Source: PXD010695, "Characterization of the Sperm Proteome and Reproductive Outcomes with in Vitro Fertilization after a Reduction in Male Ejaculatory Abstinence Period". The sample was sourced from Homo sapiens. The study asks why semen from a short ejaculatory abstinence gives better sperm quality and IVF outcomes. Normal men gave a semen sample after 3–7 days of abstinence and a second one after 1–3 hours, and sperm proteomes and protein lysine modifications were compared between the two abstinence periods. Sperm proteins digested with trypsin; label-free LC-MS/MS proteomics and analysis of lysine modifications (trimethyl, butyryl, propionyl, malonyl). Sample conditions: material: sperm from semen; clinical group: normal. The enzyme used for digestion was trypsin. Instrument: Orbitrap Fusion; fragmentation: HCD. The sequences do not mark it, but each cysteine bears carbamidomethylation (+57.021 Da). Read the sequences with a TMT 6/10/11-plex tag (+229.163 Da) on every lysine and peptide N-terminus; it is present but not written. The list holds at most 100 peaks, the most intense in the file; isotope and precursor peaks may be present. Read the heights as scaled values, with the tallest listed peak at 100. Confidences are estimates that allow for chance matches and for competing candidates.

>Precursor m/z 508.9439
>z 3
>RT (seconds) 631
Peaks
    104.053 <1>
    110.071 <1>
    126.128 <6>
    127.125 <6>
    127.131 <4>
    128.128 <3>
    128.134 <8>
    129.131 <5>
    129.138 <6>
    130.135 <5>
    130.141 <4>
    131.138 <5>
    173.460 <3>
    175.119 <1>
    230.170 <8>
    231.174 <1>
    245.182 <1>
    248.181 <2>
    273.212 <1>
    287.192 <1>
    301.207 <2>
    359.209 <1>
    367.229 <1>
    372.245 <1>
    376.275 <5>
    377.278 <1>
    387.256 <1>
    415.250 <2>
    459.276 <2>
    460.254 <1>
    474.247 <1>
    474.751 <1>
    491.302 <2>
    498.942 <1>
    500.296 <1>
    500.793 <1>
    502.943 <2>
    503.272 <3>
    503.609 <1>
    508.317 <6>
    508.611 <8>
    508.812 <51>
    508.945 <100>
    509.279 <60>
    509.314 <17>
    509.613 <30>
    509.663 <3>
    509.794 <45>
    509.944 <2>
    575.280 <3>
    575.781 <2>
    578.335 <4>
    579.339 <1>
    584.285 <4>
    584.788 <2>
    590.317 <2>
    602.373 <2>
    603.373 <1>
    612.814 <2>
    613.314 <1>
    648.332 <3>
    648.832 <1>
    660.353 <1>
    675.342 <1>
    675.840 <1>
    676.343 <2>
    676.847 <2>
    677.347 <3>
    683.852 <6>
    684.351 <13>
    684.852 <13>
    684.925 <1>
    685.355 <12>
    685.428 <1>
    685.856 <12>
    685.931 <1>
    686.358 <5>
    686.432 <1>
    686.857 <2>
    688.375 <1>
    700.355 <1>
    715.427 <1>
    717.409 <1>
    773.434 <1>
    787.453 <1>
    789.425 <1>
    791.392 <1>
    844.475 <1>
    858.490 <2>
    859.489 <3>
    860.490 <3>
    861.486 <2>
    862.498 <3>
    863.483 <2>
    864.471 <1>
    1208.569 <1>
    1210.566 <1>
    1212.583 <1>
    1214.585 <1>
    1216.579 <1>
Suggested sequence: AASMSNRSDK (confidence 0.99)
Chemical formula: C56[13C]8H111N17[15N]2O21S; Calculated mass: 1523.8132 Da; Mass error: -2.2 ppm; Explained intensity: 53%; Cleavages seen: 9 of 9; Precursor neutral mass: 1523.810 Da; Order not shown by the fragments: none
Peaks accounted for: [(508.945, "precursor^3+"), (509.279, "precursor^3+ isotope"), (509.613, "precursor^3+ 2nd isotope"), (128.134, "reporter"), (230.170, "intact tag"), (126.128, "reporter"), (129.138, "reporter"), (127.125, "reporter"), (376.275, "y1"), (131.138, "reporter"), (129.131, "reporter"), (130.135, "reporter"), (578.335, "y3"), (127.131, "reporter"), (130.141, "reporter"), (128.128, "reporter"), (575.280, "b9^2+"), (677.347, "b5"), (503.272, "precursor-17^3+"), (575.781, "b9^2+ isotope"), (459.276, "b3"), (491.302, "y2"), (590.317, "b4"), (301.207, "b1"), (502.943, "precursor-18^3+"), (509.944, "precursor^3+ 3rd isotope"), (612.814, "y9^2+"), (474.247, "b7^2+"), (503.609, "precursor-17^3+ isotope"), (579.339, "y3 isotope"), (613.314, "y9^2+ isotope"), (359.209, "y4-17^2+"), (791.392, "b6"), (717.409, "y4-17"), (372.245, "b2"), (273.212, "a1"), (231.174, "intact tag isotope"), (377.278, "y1 isotope"), (474.751, "b7^2+ isotope"), (104.053, "immonium M")]